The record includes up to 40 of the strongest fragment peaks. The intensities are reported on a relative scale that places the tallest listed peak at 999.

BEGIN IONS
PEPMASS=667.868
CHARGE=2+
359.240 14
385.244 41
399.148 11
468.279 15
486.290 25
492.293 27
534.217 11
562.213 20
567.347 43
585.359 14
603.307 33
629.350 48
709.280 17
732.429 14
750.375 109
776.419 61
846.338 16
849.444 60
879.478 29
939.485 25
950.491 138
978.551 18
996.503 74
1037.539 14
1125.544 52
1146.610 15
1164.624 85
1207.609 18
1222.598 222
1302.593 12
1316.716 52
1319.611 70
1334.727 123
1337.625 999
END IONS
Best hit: GLK(hib)TVFDEAIR (strong)
Mods: hydroxyisobutyrylation on K3; Chemical formula: C60H99N15O19; Theoretical neutral mass: 1333.7242 Da; Matched intensity: 29%; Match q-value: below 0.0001; Stretches of unproven order: G1-L2, D7-E8, A9-R11
Fragment ions:
359.240 y(3)
385.244 b(3)
468.279 b(4)-H2O
486.290 b(4)
567.347 b(5)-H2O
585.359 b(5)
603.307 y(5)
732.429 b(6)
750.375 y(6)
849.444 y(7)
950.491 y(8)
1146.610 y(9)-H2O
1164.624 y(9)
1334.727 parent

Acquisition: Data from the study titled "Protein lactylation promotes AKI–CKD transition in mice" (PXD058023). Source organism: Mus musculus. Sample details: material: kidney. Proteins were proteolysed with trypsin. Data acquired on timsTOF Pro. Charge deconvolution was applied to those fragments whose charge was readable.